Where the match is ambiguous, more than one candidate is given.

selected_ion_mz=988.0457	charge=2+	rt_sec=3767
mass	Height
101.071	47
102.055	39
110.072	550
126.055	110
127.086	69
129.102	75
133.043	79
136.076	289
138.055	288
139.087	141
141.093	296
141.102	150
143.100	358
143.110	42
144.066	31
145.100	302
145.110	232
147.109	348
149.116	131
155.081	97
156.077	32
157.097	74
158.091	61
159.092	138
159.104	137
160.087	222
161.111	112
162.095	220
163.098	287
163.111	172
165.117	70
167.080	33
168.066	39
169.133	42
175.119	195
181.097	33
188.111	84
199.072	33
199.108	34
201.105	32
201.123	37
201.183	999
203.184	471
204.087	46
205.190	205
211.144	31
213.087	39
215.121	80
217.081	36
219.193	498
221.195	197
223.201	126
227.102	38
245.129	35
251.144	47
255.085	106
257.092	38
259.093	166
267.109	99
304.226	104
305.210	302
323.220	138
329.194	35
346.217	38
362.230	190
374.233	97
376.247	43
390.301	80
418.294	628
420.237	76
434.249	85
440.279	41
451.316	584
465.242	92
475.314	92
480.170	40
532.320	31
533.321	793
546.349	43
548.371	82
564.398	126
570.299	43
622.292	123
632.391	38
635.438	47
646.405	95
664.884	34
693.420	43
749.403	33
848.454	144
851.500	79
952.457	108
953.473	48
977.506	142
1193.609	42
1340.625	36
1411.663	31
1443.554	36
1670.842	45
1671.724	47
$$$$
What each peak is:
102.055  Imm-E
305.210  cleaved tag
390.301  a(1)
418.294  b(1)
451.316  y(1)
533.321  b(2)
564.398  y(2)
635.438  y(3)
646.405  b(3)
848.454  b(5)
851.500  y(5)
977.506  b(6)
1193.609  b(8)-18
1340.625  b(9)
1411.663  b(10)
Candidate peptides:
* (itraq8)-LDISDEFSEAIK(itraq8) (confidence 99%)
Elemental formula: C74[13C]14H143N19[15N]2O29; Precursor error: -0.1 ppm; Share of listed intensity explained: 23%; Bond coverage: 9 of 11; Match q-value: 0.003; Observed mass: 1974.077 Da

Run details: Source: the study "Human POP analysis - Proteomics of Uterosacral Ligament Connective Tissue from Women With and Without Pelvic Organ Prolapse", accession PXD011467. This sample is of Homo sapiens origin. Sample conditions: material: uterosacral ligament connective tissue. Peptides were produced with trypsin as the protease. For these measurements the instrument was Q Exactive.